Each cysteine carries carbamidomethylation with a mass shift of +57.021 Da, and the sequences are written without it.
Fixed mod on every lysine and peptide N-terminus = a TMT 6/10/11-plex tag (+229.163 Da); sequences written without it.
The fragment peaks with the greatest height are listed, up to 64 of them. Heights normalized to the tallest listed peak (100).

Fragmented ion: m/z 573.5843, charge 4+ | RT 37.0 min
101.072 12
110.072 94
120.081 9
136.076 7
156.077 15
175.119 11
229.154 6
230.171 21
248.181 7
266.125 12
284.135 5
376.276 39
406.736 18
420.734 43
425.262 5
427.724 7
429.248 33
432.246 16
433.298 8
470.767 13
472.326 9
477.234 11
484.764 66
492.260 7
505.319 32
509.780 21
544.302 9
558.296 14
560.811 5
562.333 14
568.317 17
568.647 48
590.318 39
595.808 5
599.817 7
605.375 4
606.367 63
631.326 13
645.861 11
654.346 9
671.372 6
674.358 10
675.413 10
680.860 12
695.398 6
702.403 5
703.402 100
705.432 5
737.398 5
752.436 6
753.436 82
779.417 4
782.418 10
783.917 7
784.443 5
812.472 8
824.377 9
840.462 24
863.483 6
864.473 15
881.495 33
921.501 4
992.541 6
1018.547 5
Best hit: KSDDGDNAVIITVEK, 85%
Monoisotopic mass: 2290.2989 Da | Intensity explained: 11% | Backbone bonds with an ion: 7 of 14 | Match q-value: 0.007
Peak assignments: 376.276: y(1)+, 505.319: y(2)+, 705.432: y(4)+, 595.808: b(7)++, 631.326: b(8)++, 680.860: b(9)++, 737.398: b(10)++, 230.171: tag ion

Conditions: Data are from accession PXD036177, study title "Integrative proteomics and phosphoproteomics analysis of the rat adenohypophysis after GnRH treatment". The origin of the sample is Rattus norvegicus. The enzyme used for digestion was trypsin. Spectra from Q Exactive HF, fragmentation method HCD.